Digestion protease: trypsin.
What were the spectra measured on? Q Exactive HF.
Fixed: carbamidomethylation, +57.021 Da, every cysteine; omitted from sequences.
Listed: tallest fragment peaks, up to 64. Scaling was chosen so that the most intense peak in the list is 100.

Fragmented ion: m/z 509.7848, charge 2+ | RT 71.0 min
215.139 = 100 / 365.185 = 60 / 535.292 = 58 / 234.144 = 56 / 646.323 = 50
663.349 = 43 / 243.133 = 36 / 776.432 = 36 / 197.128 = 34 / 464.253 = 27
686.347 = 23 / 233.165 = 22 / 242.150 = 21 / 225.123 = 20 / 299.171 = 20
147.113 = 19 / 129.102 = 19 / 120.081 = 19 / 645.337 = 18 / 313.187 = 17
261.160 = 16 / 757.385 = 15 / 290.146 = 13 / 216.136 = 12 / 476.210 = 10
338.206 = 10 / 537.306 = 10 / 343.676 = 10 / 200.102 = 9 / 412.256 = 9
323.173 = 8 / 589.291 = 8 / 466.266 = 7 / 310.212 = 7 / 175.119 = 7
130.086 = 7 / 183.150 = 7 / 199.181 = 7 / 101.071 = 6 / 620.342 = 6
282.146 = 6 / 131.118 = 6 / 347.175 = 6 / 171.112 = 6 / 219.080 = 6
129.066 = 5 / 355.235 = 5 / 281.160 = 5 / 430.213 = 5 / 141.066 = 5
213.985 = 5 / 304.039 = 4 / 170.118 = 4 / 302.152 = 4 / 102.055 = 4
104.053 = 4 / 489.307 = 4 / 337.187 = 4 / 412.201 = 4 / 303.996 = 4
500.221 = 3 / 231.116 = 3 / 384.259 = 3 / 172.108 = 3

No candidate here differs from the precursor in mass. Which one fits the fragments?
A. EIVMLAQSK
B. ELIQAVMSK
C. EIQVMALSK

Pick B, ELIQAVMSK.

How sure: high
Assignments: 147.113 y1, 234.144 y2, 365.185 y3, 464.253 y4, 535.292 y5, 663.349 y6, 776.432 y7, 243.133 b2, 129.102 y1-18, 130.086 y1-17, 216.136 y2-18, 347.175 y3-18, 645.337 y6-18, 646.323 y6-17, 323.173 y6-18^2, 225.123 b2-18, 338.206 b3-18, 466.266 b4-18, 537.306 b5-18, 102.055 a1, 215.139 a2, 171.112 int(AV), 172.108 int(QA-28), 200.102 int(QA), 219.080 int(MS), 231.116 int(VM), 242.150 int(IQ), 299.171 int(QAV), 302.152 int(AVM), 313.187 int(IQA), 355.235 int(LIQ), 412.256 int(IQAV), 430.213 int(QAVM), 101.071 imm Q, 104.053 imm M
Likely also present: FLAPIADDR, 2+, precursor 509.27. Ions: 175.119 y1, 261.160 b2, 290.146 y2, 476.210 y4, 589.291 y5, 686.347 y6, 757.385 y7